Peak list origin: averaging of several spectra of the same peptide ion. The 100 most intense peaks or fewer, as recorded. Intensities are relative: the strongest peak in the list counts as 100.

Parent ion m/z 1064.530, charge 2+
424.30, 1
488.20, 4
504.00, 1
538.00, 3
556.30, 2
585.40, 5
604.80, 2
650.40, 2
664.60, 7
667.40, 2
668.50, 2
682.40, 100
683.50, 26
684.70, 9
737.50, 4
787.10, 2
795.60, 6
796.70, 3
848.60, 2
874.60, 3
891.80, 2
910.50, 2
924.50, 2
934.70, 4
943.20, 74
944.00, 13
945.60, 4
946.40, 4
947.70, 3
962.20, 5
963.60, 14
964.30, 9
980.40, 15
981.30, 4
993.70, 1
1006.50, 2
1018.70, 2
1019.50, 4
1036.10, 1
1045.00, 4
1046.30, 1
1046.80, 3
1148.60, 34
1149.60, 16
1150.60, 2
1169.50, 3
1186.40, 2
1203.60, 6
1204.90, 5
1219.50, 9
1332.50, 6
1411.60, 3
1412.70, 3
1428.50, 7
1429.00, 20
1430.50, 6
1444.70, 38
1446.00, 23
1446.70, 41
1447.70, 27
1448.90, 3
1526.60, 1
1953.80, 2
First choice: NEPSQQPQAPQGALPPGAANR
Match probability: 99%
Other contenders: none
Share of listed intensity explained: 69% | Cleavages seen: 9 of 20 | From protein: Probable T-complex protein 1 subunit eta (cct7, P87153) | Position in protein: 527-547 | Taxon: Schizosaccharomyces pombe
Peak assignments:
mz,ion
488.20,y5
585.40,y6
682.40,y7
795.60,y8
1148.60,y12
1219.50,y13
1444.70,y15
943.20,y19++
556.30,b5
980.40,b9
1446.70,b14
667.40,b6-NH3
963.60,b9-NH3
1428.50,b14-H2O
683.50,y7 isotope
796.70,y8 isotope
981.30,b9 isotope
1149.60,y12 isotope
1447.70,b14 isotope

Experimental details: Source species: Schizosaccharomyces pombe. Precursors were fragmented using CID. Fragments were measured at unit resolution, so match them within 0.5 m/z.